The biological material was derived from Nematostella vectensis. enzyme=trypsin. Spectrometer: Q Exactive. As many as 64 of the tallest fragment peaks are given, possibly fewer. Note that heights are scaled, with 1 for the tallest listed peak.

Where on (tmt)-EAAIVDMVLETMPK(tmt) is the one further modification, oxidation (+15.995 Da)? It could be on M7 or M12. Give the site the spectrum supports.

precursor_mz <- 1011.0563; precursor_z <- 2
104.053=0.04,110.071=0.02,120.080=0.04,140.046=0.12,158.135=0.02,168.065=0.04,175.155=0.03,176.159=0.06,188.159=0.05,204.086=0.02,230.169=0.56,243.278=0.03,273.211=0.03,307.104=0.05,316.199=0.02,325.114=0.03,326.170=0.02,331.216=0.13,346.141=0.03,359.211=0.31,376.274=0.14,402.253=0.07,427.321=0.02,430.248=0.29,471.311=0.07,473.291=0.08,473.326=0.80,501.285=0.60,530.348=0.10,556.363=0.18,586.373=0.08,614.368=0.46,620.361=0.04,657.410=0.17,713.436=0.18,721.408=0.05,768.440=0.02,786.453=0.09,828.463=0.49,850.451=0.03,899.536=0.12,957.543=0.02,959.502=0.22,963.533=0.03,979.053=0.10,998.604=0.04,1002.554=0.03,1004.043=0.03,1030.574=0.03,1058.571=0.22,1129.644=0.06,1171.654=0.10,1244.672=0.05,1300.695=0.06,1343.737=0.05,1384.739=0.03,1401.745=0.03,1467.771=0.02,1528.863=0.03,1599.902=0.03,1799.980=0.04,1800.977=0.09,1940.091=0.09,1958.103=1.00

The evidence from b7 at 959.502, b8 at 1058.571 and b9 at 1171.654 fits M12 and not M7. The modification is placed on M12, which gives (tmt)-EAAIVDMVLETM(ox)PK(tmt).

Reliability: almost certain
Peak annotations:
- 376.274: y1
- 473.326: y2
- 620.361: y3
- 721.408: y4
- 850.451: y5
- 963.533: y6
- 359.211: b1
- 430.248: b2
- 501.285: b3
- 614.368: b4
- 713.436: b5
- 828.463: b6
- 959.502: b7
- 1058.571: b8
- 1171.654: b9
- 1300.695: b10
- 1401.745: b11
- 556.363: y3-CH4SO
- 657.410: y4-CH4SO
- 786.453: y5-CH4SO
- 899.536: y6-CH4SO
- 998.604: y7-CH4SO
- 1129.644: y8-CH4SO
- 1244.672: y9-CH4SO
- 1343.737: y10-CH4SO
- 331.216: a1
- 402.253: a2
- 473.291: a3
- 586.373: a4
- 1030.574: a8
- 979.053: parent-CH4SO^2+
- 346.141: internal VDM
- 104.053: imm. M
- 230.169: cleaved tag